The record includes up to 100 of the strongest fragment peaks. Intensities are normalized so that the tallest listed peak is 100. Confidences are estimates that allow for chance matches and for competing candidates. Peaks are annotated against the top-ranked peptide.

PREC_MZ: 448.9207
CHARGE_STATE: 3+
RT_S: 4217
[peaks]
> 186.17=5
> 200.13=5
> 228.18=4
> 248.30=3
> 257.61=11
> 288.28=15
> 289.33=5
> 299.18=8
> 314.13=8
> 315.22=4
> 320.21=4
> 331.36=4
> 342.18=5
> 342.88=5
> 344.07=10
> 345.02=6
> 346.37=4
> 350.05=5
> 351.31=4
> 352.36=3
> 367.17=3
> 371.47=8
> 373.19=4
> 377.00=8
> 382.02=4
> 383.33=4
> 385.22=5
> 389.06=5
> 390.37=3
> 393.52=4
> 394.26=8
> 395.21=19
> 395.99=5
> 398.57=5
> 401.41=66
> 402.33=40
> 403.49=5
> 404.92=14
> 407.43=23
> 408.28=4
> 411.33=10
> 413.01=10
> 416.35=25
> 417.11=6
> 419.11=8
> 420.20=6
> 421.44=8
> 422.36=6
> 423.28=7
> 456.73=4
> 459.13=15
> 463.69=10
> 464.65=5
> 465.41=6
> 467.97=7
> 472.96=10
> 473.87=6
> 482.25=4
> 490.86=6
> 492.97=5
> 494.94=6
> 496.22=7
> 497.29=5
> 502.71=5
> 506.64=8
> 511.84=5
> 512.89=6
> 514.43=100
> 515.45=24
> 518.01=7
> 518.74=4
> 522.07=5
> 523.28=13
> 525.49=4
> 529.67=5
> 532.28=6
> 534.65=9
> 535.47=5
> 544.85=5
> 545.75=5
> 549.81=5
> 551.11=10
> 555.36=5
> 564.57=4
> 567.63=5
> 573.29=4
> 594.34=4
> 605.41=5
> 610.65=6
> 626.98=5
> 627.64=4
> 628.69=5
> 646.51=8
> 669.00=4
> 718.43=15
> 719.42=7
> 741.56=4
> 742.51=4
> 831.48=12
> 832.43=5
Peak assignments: 186.17 b2, 288.28 y2, 371.47 y6^2+, 401.41 y3, 407.43 b8-H2O^2+, 416.35 b4 or b8^2+, 472.96 b9^2+, 514.43 y4, 515.45 y4 isotope, 523.28 y9^2+, 627.64 y5, 718.43 b7, 719.42 b7 isotope, 741.56 y6, 831.48 b8, 832.43 b8 isotope
Putative IDs:
  GKDDTSNILILR 99%
PTMs: none; Molecular formula: C57H101N17O20; Mass error: -0.5 ppm; Bond coverage: 7 of 11; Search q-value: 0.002; Termini: one end was not made by the enzyme; Stretches of unproven order: G1-K2, D4-S6, L11-R12

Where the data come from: The specimen is from Haloferax volcanii. Recorded for this sample: material: cytoplasmic extract, nickel affinity eluate; extract: His6-tag co-affinity isolation, tryptic digest. Protease: trypsin. The measurements used LTQ Orbitrap Velos as the mass spectrometer and CID for fragmentation. Fragment tolerance: 0.5 m/z.